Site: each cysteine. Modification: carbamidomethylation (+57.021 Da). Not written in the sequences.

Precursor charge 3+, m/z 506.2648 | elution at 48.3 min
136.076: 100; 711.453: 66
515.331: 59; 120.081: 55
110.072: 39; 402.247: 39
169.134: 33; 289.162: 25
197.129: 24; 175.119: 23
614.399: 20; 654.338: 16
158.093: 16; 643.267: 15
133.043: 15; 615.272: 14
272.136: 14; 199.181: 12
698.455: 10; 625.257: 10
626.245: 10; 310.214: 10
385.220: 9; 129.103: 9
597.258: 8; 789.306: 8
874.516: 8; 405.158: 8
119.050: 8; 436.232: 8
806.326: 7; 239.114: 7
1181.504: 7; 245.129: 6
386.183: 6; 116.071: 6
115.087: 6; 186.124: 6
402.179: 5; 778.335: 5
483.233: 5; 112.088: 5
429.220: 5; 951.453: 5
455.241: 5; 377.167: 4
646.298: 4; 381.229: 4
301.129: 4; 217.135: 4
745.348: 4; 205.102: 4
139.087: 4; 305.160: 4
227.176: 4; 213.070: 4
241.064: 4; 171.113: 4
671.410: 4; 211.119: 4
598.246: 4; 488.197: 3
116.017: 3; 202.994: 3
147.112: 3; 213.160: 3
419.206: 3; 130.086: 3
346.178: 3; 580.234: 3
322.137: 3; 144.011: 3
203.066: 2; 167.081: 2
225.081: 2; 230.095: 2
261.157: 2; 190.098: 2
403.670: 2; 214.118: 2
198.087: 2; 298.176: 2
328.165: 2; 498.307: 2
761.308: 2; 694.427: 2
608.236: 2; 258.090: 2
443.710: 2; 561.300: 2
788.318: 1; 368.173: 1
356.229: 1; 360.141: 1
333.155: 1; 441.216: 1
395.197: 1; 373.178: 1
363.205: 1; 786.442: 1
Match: CPFTHYPVILGGR [confident]
Monoisotopic mass: 1515.7657 Da
Precursor error: +4.6 ppm
Matched intensity: 78%
Bond coverage: 9 of 12
Source protein: Pyruvate:ferredoxin (Flavodoxin) oxidoreductase (HMPREF9195_00206, A0AA87NRN2)
Precursor neutral mass: 1515.773 Da
Order taken from the database: C1-P2, T4-H5
Annotation: 110.072 -> imm H; 112.088 -> imm R-NH3; 120.081 -> imm F; 133.043 -> a1; 136.076 -> imm Y; 158.093 -> y1-NH3; 169.134 -> internal PV-CO; 171.113 -> internal LG; 175.119 -> y1; 197.129 -> internal PV; 199.181 -> internal IL-CO; 211.119 -> internal TH-CO; 213.160 -> internal VI; 217.135 -> internal PF-CO; 227.176 -> internal IL; 230.095 -> a2; 239.114 -> internal TH; 245.129 -> internal PF; 258.090 -> b2; 272.136 -> y3-NH3; 289.162 -> y3; 301.129 -> internal HY; 310.214 -> internal PVI; 322.137 -> b5++; 328.165 -> internal PFT-H2O; 346.178 -> internal PFT; 356.229 -> y7++; 368.173 -> internal FTH-H2O; 377.167 -> a3; 385.220 -> y4-NH3; 386.183 -> internal FTH; 402.179 -> internal THY; 402.247 -> y4; 403.670 -> b6++; 405.158 -> b3; 483.233 -> internal PFTH; 488.197 -> b4-H2O; 498.307 -> y5-NH3; 515.331 -> y5; 614.399 -> y6; 615.272 -> a5; 625.257 -> b5-H2O; 643.267 -> b5; 646.298 -> internal PFTHY; 694.427 -> y7-NH3; 711.453 -> y7; 778.335 -> a6; 788.318 -> b6-H2O; 806.326 -> b6; 874.516 -> y8
Looks chimeric with: SEKREDYASDAIFANFR/4 at m/z 505.50, with 436.232 -> y3; 654.338 -> y5; 745.348 -> b6; 1181.504 -> b10

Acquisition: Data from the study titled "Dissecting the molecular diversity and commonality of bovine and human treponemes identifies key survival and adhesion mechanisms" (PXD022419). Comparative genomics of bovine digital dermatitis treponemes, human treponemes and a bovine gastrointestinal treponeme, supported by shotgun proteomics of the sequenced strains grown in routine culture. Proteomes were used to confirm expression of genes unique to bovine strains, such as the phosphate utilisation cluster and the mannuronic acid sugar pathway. Conditions of this sample: material: cell pellet. Enzyme: trypsin. The instrument in this experiment was Q Exactive.